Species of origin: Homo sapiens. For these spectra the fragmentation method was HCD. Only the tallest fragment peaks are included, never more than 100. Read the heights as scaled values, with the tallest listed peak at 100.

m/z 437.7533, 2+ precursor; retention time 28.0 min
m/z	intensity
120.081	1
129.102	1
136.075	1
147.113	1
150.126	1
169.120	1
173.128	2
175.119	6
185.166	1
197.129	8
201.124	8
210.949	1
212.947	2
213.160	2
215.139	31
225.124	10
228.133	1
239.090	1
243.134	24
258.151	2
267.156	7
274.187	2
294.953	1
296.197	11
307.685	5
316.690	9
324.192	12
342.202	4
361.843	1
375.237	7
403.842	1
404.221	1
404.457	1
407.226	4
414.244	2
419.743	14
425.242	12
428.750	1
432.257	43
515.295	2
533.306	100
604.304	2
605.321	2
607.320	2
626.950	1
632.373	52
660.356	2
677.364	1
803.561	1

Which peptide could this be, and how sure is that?
1. ELVTGTVR, high, 99%

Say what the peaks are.
173.128 (int(VT-CO)), 175.119 (y1), 185.166 (int(LV-CO)), 201.124 (int(VT)), 213.160 (int(LV)), 215.139 (a2), 225.124 (b2-H2O), 243.134 (b2), 258.151 (y5-H2O++), 267.156 (y5++), 274.187 (y2), 307.685 (y6-H2O++), 316.690 (y6++), 324.192 (b3-H2O), 342.202 (b3), 375.237 (y3), 414.244 (y4-H2O), 425.242 (b4-H2O), 428.750 (parent-H2O++), 432.257 (y4), 515.295 (y5-H2O), 533.306 (y5), 632.373 (y6)

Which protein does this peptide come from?
Sorting nexin-4 (SNX4, O95219), residues 344 to 351.

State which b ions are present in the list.
b2 and b3.